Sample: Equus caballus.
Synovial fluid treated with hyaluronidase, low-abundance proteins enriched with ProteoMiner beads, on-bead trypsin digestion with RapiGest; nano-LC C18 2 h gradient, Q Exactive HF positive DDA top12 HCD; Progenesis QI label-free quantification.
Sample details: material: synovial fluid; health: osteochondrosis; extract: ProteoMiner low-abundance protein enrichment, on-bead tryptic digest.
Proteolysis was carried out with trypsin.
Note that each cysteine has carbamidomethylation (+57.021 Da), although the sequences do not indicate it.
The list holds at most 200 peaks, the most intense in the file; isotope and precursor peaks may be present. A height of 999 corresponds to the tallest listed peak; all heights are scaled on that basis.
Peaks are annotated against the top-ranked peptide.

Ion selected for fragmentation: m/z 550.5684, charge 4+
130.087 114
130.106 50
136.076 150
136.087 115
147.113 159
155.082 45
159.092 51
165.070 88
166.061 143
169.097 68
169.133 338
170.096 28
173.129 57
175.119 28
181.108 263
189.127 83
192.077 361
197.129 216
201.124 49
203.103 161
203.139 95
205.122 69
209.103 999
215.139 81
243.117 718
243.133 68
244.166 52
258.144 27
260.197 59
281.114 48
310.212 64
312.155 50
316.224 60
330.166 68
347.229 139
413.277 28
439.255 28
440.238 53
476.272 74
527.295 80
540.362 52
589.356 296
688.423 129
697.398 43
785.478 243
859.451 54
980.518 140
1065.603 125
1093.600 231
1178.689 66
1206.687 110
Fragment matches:
- 130.087: y1-17
- 147.113: y1
- 181.108: a2
- 209.103: b2
- 260.197: y2
- 310.212: int(LPV)
- 312.155: int(LES-18)
- 330.166: int(LES)
- 347.229: y3
- 439.255: int(PVLE)
- 476.272: y4
- 589.356: y5
- 688.423: y6
- 785.478: y7
Assignment: AHPALEDLRQGLLPVLESLK
P(correct): 90%
Other possibilities: none in contention
Mods: none | Theoretical neutral mass: 2198.2423 Da | Share of listed intensity explained: 39% | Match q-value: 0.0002 | From protein: Apolipoprotein A-I (APOA1, A0A9L0RR06) | Position in protein: 215-234 | Protein's organism: Equus caballus